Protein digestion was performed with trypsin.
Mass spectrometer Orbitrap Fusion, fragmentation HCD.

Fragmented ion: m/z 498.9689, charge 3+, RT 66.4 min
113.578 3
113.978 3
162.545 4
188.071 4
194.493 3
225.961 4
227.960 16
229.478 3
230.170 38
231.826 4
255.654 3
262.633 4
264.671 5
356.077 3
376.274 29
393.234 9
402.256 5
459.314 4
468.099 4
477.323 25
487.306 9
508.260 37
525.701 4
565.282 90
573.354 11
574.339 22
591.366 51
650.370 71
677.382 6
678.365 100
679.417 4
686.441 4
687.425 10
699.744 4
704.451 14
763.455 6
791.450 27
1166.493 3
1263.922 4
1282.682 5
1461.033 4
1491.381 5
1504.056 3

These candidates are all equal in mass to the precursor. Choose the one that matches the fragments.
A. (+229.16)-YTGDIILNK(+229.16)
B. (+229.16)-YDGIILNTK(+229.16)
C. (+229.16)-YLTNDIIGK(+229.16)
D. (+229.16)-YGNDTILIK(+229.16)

B, (+229.16)-YDGIILNTK(+229.16).

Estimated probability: 99%
Ion assignments: 230.17 [cleaved tag], 376.27 [y1], 393.23 [b1], 459.31 [y2-H2O], 477.32 [y2], 508.26 [b2], 565.28 [b3], 573.35 [y3-H2O], 574.34 [y3-NH3], 591.37 [y3], 650.37 [a4], 678.37 [b4], 686.44 [y4-H2O], 687.43 [y4-NH3], 704.45 [y4], 763.46 [a5], 791.45 [b5]